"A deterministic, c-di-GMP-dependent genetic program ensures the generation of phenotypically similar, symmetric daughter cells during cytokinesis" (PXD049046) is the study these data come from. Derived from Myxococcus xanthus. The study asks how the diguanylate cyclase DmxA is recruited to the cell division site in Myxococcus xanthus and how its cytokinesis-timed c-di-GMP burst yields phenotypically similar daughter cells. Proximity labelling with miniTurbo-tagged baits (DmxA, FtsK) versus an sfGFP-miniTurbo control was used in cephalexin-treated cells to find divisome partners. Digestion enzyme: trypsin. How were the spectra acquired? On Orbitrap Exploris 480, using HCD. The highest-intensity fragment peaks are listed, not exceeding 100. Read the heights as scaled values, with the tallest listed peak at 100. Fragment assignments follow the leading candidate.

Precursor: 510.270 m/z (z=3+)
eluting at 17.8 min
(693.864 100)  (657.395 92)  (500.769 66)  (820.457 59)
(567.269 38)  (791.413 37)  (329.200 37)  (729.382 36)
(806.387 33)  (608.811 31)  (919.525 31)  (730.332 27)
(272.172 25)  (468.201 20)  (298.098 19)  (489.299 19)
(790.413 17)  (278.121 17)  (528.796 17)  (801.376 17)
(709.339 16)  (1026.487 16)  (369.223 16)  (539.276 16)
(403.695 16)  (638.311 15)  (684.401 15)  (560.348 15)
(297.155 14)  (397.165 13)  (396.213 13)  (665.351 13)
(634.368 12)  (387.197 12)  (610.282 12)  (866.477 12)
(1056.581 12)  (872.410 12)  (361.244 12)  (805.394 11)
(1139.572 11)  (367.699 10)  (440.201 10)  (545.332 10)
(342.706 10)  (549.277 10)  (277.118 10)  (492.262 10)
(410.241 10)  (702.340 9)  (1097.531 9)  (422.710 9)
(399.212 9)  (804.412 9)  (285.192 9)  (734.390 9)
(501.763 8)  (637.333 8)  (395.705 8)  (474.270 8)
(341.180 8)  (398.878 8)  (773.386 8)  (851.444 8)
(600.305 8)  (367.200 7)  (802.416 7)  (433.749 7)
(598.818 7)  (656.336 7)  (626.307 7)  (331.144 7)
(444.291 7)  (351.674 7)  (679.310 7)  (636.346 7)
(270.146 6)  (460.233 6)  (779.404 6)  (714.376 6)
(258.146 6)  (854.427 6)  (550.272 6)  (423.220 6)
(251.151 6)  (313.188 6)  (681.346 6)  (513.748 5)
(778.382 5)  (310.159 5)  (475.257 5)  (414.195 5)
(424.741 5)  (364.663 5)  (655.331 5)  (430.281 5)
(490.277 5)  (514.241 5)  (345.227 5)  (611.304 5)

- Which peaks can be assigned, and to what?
  y3 +ITK 361.244 | y5 +GA 489.299 | y6 +A 560.348 | y7 +P 657.395 | y7(2+) 329.200 | y8 +Y 820.457 | y9 +V 919.525 | y10 +H 1056.581 | y10(2+) 528.796 | y11(2+) +C[+57.0215] 608.811 | y12(2+) +L 665.351 | y13(2+) +G 693.864 | y14(2+) +A 729.382 | b4 313.188 | b6 +C[+57.0215]H 610.282 | b7 +V 709.339 | b8 +Y 872.410 | b11 +PAG 1097.531 | y11-NH3(2+) 600.305 | a4 285.192 | a7 681.346 | int PAGA 297.155 | int GLC[+57.0215] 331.144 | int C[+57.0215]HV 397.165 | int PAGAI 410.241 | int GLC[+57.0215]H 468.201

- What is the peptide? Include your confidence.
  AAGLC[+57.0215]HVYPAGAITK
Probability: 99%

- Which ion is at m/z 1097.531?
  It is b11 at m/z 1097.531: the first 11 residues (AAGLCHVYPAG), charge 1+.

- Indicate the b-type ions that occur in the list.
  b4, b6, b7, b8 and b11.

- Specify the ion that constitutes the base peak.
  m/z: 693.864 | Ion: y13(2+) | Description: the last 13 residues (GLCHVYPAGAITK), charge 2+

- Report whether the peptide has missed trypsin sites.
  Zero.